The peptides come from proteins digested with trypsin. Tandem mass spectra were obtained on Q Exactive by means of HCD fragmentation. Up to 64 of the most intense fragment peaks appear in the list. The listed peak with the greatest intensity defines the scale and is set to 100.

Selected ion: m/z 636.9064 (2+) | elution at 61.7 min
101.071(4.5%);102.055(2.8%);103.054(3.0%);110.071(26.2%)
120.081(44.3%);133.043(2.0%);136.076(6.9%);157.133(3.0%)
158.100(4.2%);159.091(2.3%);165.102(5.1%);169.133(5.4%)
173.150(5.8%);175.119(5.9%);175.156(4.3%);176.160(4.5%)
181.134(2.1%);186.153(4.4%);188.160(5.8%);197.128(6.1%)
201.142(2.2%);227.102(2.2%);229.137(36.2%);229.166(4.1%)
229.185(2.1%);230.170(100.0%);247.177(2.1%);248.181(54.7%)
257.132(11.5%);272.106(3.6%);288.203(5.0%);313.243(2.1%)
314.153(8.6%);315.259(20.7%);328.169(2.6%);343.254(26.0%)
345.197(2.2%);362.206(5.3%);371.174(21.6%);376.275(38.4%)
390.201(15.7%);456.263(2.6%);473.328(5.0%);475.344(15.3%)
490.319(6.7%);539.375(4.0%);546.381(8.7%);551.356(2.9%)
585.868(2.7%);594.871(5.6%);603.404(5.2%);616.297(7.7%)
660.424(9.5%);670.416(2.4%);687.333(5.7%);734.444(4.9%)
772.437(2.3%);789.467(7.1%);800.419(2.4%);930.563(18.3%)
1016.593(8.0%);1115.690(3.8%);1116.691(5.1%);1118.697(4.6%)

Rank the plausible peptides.
(tmt)-LPVMLNK(tmt)
Posterior probability: 0.98

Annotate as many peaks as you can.
tag ion (230.170), a1 (315.259), b1 (343.254), y1 (376.275), y2 (490.319), b3 (539.375), y3 (603.404), b4 (670.416), y4 (734.444), y6 (930.563)